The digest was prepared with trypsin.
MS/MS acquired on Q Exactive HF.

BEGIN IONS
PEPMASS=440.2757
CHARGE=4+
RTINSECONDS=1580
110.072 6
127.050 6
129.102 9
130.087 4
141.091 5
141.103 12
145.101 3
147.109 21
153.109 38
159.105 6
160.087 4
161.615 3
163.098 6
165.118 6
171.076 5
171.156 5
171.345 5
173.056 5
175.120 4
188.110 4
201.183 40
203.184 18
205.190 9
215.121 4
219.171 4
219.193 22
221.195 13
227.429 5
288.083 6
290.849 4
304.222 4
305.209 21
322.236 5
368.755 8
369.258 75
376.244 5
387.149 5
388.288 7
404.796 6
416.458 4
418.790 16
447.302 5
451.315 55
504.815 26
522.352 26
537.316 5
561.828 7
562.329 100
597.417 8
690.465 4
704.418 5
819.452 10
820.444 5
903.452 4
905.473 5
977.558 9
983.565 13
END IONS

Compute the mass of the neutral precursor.
1757.074 Da, obtained as 4 × (m/z − 1.00728).

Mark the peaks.
173.056 is GD internal; 288.083 is GDD internal; 305.209 is cleaved tag; 369.258 is b1^2+; 387.149 is VGDD internal; 418.790 is b2^2+; 447.302 is b3^2+; 451.315 is y1; 504.815 is b4^2+; 522.352 is y2; 562.329 is b5^2+; 905.473 is y6-NH3

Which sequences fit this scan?
- [iTRAQ8plex]-K[iTRAQ8plex]VGDDIAK[iTRAQ8plex]: confident

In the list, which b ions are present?
b1, b2, b3, b4 and b5.

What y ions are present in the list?
y1 and y2.

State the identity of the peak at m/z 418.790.
At m/z 418.790: b2^2+, corresponding to the first 2 residues (KV), charge 2+.

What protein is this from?
Large ribosomal subunit protein uL11 (RPL12, A0A452FR38), residues 67 to 74 (shared; other genes: 3).